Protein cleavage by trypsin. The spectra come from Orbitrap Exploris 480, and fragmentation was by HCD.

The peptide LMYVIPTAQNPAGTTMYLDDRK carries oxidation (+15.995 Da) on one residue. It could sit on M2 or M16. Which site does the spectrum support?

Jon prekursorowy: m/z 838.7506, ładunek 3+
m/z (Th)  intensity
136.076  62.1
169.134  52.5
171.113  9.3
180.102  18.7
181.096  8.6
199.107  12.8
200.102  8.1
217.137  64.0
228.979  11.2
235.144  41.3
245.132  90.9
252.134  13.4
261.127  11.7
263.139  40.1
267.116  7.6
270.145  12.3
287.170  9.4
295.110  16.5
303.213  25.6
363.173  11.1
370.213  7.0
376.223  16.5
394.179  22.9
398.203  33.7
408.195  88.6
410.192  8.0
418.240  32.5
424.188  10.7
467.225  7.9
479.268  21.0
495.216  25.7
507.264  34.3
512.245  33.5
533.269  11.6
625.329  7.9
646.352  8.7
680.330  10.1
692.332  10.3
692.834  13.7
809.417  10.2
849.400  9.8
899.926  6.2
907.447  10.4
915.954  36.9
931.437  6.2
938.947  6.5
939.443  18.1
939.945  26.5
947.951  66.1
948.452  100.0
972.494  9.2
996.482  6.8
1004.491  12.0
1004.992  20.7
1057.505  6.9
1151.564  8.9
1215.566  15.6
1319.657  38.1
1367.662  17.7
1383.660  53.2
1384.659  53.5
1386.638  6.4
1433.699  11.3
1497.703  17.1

When tested against b2 at 245.132, b3 at 408.195 and y17++ at 947.951, the placement at M16 holds and the placement at M2 does not. The modified residue is M16: LMYVIPTAQNPAGTTM(ox)YLDDRK.

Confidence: 99%
Fragment ions:
136.076 imm. Y
171.113 int(PT-CO)
181.096 int(PT-H2O)
199.107 int(PT)
200.102 int(AQ)
217.137 a2
235.144 int(YV-CO)
245.132 b2
252.134 int(PTA-H2O)
263.139 int(YV)
267.116 int(MY-CO)
270.145 int(PTA)
295.110 int(MY)
303.213 y2
376.223 int(YVI)
394.179 int(MYV)
398.203 int(PTAQ)
408.195 b3
418.240 y3
424.188 int(M(ox)YL)
479.268 a4
507.264 b4
512.245 int(PTAQN)
533.269 y4
646.352 y5
692.332 y12++
692.834 y12++ M+1
809.417 y6
915.954 y17-CH4SO++
938.947 y17-H2O++
947.951 y17++
948.452 y17++ M+1
972.494 y18-CH4SO++
1004.491 y18++
1004.992 y18++ M+1
1057.505 y8
1151.564 y10-CH4SO
1215.566 y10
1319.657 y12-CH4SO
1383.660 y12
1384.659 y12 M+1
1433.699 y13-CH4SO
1497.703 y13